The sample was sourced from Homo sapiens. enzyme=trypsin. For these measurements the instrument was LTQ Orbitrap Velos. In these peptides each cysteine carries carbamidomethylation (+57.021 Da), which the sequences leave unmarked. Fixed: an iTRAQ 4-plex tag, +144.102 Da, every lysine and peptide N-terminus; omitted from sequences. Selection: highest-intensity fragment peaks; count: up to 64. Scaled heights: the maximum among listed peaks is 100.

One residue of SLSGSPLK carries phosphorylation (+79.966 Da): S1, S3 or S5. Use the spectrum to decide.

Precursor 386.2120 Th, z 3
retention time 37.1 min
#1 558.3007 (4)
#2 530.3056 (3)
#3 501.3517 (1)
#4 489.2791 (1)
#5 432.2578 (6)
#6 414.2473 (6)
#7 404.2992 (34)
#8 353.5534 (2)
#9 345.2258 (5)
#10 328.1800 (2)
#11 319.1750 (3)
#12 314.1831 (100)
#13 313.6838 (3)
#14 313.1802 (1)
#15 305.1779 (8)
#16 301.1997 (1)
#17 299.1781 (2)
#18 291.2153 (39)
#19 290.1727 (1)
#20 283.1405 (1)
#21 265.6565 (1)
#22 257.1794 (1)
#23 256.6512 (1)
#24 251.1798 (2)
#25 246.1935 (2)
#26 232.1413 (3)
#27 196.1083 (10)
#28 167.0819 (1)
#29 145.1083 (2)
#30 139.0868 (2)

So it is S5: SLSGS(ph)PLK. With the modification on S5 there is a fit to b3 at 432.2578 and b4 at 489.2791; with it on S3 there is not. A fit to b1 at 232.1413, b2 at 345.2258 and b3 at 432.2578 is obtained with S5 and not with S1.

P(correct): 99%
Fragment ions: 291.2153 is y1, 404.2992 is y2, 501.3517 is y3, 251.1798 is y3^2, 232.1413 is b1, 345.2258 is b2, 432.2578 is b3, 489.2791 is b4, 414.2473 is b3-H2O, 558.3007 is b5-H3PO4, 353.5534 is precursor-H3PO4^3, 145.1083 is cleaved tag